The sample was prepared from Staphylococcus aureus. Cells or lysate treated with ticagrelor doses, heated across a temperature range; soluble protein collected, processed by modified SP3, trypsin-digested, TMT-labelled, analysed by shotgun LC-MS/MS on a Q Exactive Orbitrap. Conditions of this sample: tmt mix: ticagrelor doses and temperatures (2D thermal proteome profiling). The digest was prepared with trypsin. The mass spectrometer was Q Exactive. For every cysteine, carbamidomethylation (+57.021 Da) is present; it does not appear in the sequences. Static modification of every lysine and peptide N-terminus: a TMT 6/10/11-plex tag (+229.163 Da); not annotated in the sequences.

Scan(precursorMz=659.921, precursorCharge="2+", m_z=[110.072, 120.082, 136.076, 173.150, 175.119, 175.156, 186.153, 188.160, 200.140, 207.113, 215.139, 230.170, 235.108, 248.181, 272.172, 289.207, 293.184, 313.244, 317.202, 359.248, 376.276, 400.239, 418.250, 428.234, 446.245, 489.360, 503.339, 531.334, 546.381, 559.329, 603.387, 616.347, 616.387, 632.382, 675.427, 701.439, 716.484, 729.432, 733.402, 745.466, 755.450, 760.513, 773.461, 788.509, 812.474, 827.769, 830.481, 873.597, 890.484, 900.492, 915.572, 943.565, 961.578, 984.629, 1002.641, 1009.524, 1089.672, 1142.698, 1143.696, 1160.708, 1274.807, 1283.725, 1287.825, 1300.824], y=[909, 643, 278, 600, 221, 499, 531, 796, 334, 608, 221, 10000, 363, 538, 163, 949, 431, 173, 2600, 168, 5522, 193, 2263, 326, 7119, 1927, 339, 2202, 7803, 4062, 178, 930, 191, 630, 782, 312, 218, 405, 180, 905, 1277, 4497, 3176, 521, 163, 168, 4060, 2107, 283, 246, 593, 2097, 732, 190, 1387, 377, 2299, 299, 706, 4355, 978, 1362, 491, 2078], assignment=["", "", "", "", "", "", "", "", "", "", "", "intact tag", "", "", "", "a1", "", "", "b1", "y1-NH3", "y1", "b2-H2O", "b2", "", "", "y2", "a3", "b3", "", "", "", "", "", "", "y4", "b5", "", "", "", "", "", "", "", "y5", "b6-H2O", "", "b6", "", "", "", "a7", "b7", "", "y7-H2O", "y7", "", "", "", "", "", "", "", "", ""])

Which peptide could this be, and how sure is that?
STIIGEIK, probability 0.95
Likely interfering peptide: SEITIGLK, 2+, precursor 659.92. Ions: 446.245 (b2); 546.381 (y3); 559.329 (b3); 760.513 (y5); 773.461 (b5); 873.597 (y6)